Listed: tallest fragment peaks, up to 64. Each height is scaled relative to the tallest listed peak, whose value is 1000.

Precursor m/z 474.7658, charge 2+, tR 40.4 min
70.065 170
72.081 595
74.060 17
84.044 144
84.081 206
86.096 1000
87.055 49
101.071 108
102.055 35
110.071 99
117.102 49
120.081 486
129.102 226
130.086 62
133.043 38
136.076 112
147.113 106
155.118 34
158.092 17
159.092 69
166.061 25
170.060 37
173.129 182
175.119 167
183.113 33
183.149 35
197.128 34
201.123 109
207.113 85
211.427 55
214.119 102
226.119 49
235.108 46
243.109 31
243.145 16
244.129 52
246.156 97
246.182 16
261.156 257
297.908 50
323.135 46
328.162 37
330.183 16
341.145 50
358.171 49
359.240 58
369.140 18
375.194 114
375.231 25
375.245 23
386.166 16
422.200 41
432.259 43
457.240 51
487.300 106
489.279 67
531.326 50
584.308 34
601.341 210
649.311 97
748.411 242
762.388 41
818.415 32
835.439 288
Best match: LSFNQIAR 99%
Theoretical neutral mass: 947.5189 Da | Mass error: -1.9 ppm | Share of listed intensity explained: 51% | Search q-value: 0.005 | From protein: Lumican (LUM, P51884) | Organism: Homo sapiens | Observed mass: 947.517 Da | Cleavage: one end was not made by the enzyme
Labelled peaks:
84.044	imm(Q-NH3)
86.096	imm(L/I)
87.055	imm(N)
101.071	imm(Q)
120.081	imm(F)
158.092	y_1-NH3
173.129	a_2
175.119	y_1
183.113	b_2-H2O
201.123	b_2
207.113	int SF-CO
235.108	int SF
243.109	int NQ
246.156	y_2
330.183	b_3-H2O
359.240	y_3
487.300	y_4
601.341	y_5
748.411	y_6
818.415	y_7-NH3
835.439	y_7

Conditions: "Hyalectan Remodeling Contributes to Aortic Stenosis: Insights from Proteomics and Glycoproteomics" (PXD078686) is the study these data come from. Derived from Homo sapiens. Human aortic valve leaflets from heart transplant donors (controls) and from patients with calcific aortic valve disease, the latter split into noncalcified and calcified regions, were profiled by extracellular matrix proteomics to study hyalectan remodelling. This dataset holds the guanidine hydrochloride (core matrisome) extracts. Protease for the digest: trypsin. Instrument: Q Exactive HF, HCD.